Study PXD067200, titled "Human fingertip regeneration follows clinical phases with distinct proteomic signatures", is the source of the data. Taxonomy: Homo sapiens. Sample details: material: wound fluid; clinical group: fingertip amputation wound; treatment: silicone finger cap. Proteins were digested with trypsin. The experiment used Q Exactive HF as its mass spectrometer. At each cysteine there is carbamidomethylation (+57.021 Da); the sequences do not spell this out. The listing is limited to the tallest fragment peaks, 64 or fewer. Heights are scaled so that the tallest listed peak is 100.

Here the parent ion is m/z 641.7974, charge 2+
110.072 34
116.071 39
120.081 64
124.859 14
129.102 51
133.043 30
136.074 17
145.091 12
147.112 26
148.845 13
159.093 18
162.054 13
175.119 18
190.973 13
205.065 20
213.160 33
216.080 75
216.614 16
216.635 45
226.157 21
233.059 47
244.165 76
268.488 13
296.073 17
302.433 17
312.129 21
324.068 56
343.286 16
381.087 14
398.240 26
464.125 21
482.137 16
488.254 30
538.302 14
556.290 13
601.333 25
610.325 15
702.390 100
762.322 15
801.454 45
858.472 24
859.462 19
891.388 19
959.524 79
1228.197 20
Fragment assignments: 175.12 = y1, 488.25 = y4, 601.33 = y5, 702.39 = y6, 801.45 = y7, 959.52 = y9, 324.07 = b2, 381.09 = b3, 482.14 = b4, 464.13 = b4-H2O, 133.04 = a1, 296.07 = a2
First choice: CM(+31.99)GTVTLNQAR (0.90)
PTMs: dioxidation on M2 | Monoisotopic mass: 1281.5806 Da | Matched intensity: 34% | Backbone bonds with an ion: 7 of 10 | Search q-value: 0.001 | Source protein: Cathelicidin antimicrobial peptide (CAMP, P49913) | Protein positions: 108-118 | Order not shown by the fragments: C1-M2, N8-A10